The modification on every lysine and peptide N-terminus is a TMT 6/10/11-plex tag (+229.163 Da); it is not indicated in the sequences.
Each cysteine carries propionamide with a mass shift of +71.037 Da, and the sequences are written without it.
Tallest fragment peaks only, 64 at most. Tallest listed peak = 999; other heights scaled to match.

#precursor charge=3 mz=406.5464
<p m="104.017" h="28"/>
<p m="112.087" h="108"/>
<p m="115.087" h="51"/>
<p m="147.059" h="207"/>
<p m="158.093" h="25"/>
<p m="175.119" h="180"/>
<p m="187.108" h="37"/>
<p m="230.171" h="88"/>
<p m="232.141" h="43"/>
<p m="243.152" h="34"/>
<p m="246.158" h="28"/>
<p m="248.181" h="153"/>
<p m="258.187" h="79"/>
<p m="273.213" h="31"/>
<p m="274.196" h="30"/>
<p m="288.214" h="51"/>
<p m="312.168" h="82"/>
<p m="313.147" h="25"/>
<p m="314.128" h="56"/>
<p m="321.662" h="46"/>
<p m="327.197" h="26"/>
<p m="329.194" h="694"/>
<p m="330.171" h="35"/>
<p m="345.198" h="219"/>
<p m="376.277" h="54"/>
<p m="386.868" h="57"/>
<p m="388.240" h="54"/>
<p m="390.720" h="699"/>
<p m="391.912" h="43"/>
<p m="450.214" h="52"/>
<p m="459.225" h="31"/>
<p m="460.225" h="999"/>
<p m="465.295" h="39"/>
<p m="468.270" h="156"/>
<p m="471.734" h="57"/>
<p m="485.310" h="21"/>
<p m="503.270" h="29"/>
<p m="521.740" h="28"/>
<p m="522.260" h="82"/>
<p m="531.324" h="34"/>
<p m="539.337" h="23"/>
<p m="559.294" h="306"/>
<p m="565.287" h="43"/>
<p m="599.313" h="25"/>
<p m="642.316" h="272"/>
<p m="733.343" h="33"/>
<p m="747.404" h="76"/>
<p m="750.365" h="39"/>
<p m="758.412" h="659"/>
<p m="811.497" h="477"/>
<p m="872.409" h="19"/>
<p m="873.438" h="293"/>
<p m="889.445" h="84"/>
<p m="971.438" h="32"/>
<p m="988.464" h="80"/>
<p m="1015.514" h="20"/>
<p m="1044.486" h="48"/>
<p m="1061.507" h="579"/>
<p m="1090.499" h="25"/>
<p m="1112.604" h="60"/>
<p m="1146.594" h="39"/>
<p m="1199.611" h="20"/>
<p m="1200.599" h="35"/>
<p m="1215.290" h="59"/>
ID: N(+0.98)DVCRPGR
Conf.: 0.99
Modified residues: deamidation on N1 | Elemental formula: C46[13C]4H85N16[15N]O16S | Calculated mass: 1216.6185 Da | Error: -1.0 ppm | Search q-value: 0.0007 | Precursor neutral mass: 1216.617 Da | Order not shown by the fragments: none
Identified fragments:
<p m="104.017" h="28"/> (n/a)
<p m="112.087" h="108"/> (imm R-NH3)
<p m="115.087" h="51"/> (n/a)
<p m="147.059" h="207"/> (n/a)
<p m="158.093" h="25"/> (y1-NH3)
<p m="175.119" h="180"/> (y1)
<p m="187.108" h="37"/> (n/a)
<p m="230.171" h="88"/> (cleaved tag)
<p m="232.141" h="43"/> (y2)
<p m="243.152" h="34"/> (y4²⁺)
<p m="246.158" h="28"/> (n/a)
<p m="248.181" h="153"/> (n/a)
<p m="258.187" h="79"/> (n/a)
<p m="273.213" h="31"/> (n/a)
<p m="274.196" h="30"/> (n/a)
<p m="288.214" h="51"/> (n/a)
<p m="312.168" h="82"/> (y3-NH3)
<p m="313.147" h="25"/> (n/a)
<p m="314.128" h="56"/> (n/a)
<p m="321.662" h="46"/> (y5-NH3²⁺)
<p m="327.197" h="26"/> (n/a)
<p m="329.194" h="694"/> (y3)
<p m="330.171" h="35"/> (y5²⁺)
<p m="345.198" h="219"/> (b1)
<p m="376.277" h="54"/> (n/a)
<p m="386.868" h="57"/> (n/a)
<p m="388.240" h="54"/> (n/a)
<p m="390.720" h="699"/> (n/a)
<p m="391.912" h="43"/> (n/a)
<p m="450.214" h="52"/> (n/a)
<p m="459.225" h="31"/> (n/a)
<p m="460.225" h="999"/> (b2)
<p m="465.295" h="39"/> (n/a)
<p m="468.270" h="156"/> (y4-NH3)
<p m="471.734" h="57"/> (n/a)
<p m="485.310" h="21"/> (n/a)
<p m="503.270" h="29"/> (n/a)
<p m="521.740" h="28"/> (n/a)
<p m="522.260" h="82"/> (b7²⁺)
<p m="531.324" h="34"/> (n/a)
<p m="539.337" h="23"/> (n/a)
<p m="559.294" h="306"/> (b3)
<p m="565.287" h="43"/> (n/a)
<p m="599.313" h="25"/> (n/a)
<p m="642.316" h="272"/> (y5-NH3)
<p m="733.343" h="33"/> (b4)
<p m="747.404" h="76"/> (n/a)
<p m="750.365" h="39"/> (n/a)
<p m="758.412" h="659"/> (y6)
<p m="811.497" h="477"/> (n/a)
<p m="872.409" h="19"/> (b5-NH3)
<p m="873.438" h="293"/> (y7)
<p m="889.445" h="84"/> (b5)
<p m="971.438" h="32"/> (n/a)
<p m="988.464" h="80"/> (n/a)
<p m="1015.514" h="20"/> (n/a)
<p m="1044.486" h="48"/> (n/a)
<p m="1061.507" h="579"/> (n/a)
<p m="1090.499" h="25"/> (n/a)
<p m="1112.604" h="60"/> (n/a)
<p m="1146.594" h="39"/> (n/a)
<p m="1199.611" h="20"/> (n/a)
<p m="1200.599" h="35"/> (n/a)
<p m="1215.290" h="59"/> (n/a)

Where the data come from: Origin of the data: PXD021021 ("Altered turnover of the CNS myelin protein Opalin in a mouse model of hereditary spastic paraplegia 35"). The sample was sourced from Mus musculus. Recorded for this sample: material: brain myelin; mixed conditions: wild type and FA2H knockout at 6, 13 and 17 months. Enzymatic digestion was performed using trypsin. Instrument for these spectra: LTQ Orbitrap Velos. Multiply charged fragments may be listed at their singly charged m/z, since the data were charge-deconvoluted.